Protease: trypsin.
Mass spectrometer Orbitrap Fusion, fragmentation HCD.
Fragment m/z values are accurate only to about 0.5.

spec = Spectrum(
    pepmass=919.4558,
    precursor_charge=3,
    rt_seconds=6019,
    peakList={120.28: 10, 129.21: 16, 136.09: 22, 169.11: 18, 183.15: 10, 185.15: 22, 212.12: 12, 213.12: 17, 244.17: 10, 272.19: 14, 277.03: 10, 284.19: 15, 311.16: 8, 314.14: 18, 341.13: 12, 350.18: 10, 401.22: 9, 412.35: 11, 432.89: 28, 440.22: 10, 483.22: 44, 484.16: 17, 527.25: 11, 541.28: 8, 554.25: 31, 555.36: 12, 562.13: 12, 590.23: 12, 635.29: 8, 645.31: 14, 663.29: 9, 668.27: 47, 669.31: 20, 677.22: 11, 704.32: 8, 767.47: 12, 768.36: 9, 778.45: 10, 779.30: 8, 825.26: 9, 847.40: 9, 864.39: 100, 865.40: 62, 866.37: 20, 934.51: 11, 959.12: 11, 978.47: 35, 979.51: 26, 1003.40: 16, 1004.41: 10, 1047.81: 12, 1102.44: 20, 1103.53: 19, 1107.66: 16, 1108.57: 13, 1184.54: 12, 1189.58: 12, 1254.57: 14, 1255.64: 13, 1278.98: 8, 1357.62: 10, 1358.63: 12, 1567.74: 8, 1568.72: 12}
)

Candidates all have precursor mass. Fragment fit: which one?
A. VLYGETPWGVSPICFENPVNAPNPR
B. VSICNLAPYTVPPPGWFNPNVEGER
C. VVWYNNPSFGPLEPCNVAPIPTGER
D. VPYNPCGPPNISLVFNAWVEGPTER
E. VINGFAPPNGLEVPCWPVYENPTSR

A, peptide VLYGETPWGVSPICFENPVNAPNPR. For the b and y ions, the match counts are 19 for A, 1 for B, 4 for C, 0 for D and 3 for E.

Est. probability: 99%
What each peak is:
* 136.09 = immonium Y
* 185.15 = a2
* 213.12 = b2
* 272.19 = y2
* 432.89 = y8²⁺
* 483.22 = y4
* 484.16 = y4 13C
* 554.25 = y5
* 555.36 = y5 13C
* 562.13 = b5
* 645.31 = b6-H2O
* 663.29 = b6
* 668.27 = y6
* 669.31 = y6 13C
* 767.47 = y7
* 825.26 = b15²⁺
* 847.40 = y8-NH3
* 864.39 = y8
* 865.40 = y8 13C
* 978.47 = y9
* 979.51 = y9 13C
* 1003.40 = b9
* 1004.41 = b9 13C
* 1047.81 = y19²⁺
* 1102.44 = b10 or b20²⁺
* 1189.58 = b11
* 1254.57 = y11
* 1255.64 = y11 13C
* 1357.62 = y12
* 1567.74 = y14